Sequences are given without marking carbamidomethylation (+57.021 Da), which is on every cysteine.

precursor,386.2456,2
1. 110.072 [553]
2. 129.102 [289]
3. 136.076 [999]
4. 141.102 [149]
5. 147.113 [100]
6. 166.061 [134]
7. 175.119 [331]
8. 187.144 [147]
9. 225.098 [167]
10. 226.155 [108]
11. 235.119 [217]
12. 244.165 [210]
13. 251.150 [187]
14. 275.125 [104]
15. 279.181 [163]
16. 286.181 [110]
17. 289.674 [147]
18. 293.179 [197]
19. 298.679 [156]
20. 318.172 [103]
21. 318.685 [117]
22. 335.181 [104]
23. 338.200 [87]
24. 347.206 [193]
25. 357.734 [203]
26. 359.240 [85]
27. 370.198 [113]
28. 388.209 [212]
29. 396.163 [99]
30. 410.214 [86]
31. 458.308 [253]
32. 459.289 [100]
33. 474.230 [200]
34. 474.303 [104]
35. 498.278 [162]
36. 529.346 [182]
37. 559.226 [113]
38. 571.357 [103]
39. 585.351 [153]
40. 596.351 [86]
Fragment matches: none
Suggested sequence: not identified
Neutral mass: 770.477 Da

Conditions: The sample was obtained from Phaffia rhodozyma. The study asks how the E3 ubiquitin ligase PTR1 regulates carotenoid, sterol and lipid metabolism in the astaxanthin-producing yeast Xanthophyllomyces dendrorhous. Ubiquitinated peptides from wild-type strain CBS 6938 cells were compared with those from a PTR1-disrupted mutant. Sample conditions: strain: CBS 6938; material: cells; time: 12 h culture; extract: K-ε-GG ubiquitin remnant peptide enrichment. Digestion of the proteins employed trypsin. Measured on Q Exactive HF-X (HCD).